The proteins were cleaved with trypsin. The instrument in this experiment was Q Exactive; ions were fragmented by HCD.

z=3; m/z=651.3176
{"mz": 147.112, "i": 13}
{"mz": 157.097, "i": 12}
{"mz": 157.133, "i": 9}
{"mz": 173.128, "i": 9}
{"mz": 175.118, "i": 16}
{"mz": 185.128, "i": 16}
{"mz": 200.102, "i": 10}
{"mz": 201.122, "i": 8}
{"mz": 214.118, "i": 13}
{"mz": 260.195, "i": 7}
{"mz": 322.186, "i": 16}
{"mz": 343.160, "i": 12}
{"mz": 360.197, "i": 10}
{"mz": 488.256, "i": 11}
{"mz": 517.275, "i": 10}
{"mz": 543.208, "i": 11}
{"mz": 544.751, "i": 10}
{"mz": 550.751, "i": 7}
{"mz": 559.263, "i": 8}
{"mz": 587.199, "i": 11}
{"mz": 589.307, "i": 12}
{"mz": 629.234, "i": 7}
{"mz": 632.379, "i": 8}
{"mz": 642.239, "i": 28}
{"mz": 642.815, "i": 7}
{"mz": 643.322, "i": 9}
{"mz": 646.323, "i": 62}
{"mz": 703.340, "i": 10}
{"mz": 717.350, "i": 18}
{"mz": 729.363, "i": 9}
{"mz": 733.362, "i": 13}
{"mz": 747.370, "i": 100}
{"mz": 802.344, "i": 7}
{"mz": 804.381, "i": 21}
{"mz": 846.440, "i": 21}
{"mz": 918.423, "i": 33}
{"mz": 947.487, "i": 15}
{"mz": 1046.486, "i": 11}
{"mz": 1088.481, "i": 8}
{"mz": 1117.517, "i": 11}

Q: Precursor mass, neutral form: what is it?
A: Result 1950.931 Da; calc: (m/z − 1.00728) × 3.

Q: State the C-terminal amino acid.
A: Arginine [R].

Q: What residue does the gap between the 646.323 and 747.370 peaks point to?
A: The residue mass of threonine (T) is 101.048, which matches the gap of 101.047.

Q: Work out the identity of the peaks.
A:
mz,ion
175.118,y1 +R
360.197,y3 +AN
488.256,y4 +Q
589.307,y5 +T
646.323,y6 +G
747.370,y7 +T
846.440,y8 +V
947.487,y9 +T
157.097,b1 +(cam)-V
214.118,b2 +G
343.160,b3 +E
729.363,y7-H2O
1088.481,b11-H2O
173.128,internal-TV-CO
200.102,internal-QA
201.122,internal-TV

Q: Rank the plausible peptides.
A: (cam)-VGESTTSTGQTVTGTQANR
Confidence: high, 85%
Not ruled out: anything else [very low, 15%]

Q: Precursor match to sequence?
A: The calculated m/z equals 651.3154; accordingly, the error equals +3.4 ppm.

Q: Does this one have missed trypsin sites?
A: None.

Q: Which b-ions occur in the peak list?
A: b1, b2 and b3.

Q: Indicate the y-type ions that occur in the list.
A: y1, y3, y4, y5, y6, y7, y8 and y9.